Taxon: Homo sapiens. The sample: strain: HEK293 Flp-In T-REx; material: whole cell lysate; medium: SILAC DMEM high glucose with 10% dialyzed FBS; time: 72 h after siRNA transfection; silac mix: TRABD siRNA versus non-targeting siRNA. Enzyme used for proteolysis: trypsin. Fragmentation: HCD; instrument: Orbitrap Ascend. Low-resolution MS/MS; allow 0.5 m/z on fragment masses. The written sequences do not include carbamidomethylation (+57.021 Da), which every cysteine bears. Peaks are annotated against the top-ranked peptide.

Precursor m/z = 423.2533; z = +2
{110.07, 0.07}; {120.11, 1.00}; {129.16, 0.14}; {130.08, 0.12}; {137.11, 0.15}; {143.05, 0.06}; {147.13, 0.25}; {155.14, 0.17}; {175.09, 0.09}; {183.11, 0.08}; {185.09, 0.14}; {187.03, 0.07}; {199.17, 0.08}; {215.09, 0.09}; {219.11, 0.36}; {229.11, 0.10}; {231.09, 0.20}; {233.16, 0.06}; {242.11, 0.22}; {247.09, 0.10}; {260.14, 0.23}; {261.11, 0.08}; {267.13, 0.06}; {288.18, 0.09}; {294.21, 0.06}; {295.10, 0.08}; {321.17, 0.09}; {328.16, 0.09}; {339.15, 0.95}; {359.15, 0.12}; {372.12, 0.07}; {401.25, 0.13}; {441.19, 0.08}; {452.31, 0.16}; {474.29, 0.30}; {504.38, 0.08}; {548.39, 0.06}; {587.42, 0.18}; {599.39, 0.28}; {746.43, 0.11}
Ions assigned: 120.11: imm F | 137.11: y1-18 | 155.14: y1 | 219.11: a2 | 229.11: b2-18 | 242.11: y2 | 247.09: b2 | 321.17: y3-18 | 339.15: y3 | 452.31: y4 | 599.39: y5 | 746.43: y6
What it could be: {"VFFLPSK[Label:13C(6)15N(2)]": "very high"}
Elemental formula: C37[13C]6H64N6[15N]2O9; Calculated monoisotopic mass: 844.4938 Da; Mass error: -2.1 ppm; Explained intensity: 54%; Backbone bonds with an ion: 6 of 6; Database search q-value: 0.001; Taxon: Homo sapiens; Neutral mass: 844.492 Da; Residues the ladder does not order: none